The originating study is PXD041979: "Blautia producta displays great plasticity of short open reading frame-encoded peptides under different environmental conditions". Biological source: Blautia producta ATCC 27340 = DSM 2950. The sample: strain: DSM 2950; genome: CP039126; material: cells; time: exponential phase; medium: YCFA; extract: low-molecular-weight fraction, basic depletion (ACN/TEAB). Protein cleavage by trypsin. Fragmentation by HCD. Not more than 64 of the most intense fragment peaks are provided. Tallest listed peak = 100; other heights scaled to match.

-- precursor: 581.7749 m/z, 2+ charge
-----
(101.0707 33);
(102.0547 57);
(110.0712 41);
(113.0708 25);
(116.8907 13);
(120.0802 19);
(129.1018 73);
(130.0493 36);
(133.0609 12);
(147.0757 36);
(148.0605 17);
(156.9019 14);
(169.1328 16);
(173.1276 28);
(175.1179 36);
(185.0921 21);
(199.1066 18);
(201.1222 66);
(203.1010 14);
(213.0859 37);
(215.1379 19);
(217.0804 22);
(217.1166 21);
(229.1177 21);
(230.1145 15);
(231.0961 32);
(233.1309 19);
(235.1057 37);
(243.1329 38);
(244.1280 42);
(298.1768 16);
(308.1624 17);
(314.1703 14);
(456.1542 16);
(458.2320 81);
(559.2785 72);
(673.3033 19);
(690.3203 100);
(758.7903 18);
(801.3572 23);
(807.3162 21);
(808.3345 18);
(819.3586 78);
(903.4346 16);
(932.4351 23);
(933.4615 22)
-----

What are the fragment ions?
175.1179 y1; 458.2320 y4; 559.2785 y5; 690.3203 y6; 819.3586 y7; 932.4351 y8; 231.0961 b2; 801.3572 y7-H2O; 213.0859 b2-H2O; 102.0547 a1; 203.1010 a2

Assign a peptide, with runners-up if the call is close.
ETLEMTPADR (confidence 0.99)

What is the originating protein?
GatB/YqeY domain-containing protein (GXM18_13005, A0ABX6JBZ7), residues 62 to 71.

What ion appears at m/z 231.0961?
For m/z 231.0961, the assignment is b2: the first 2 residues (ET), charge 1+.

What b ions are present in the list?
b2.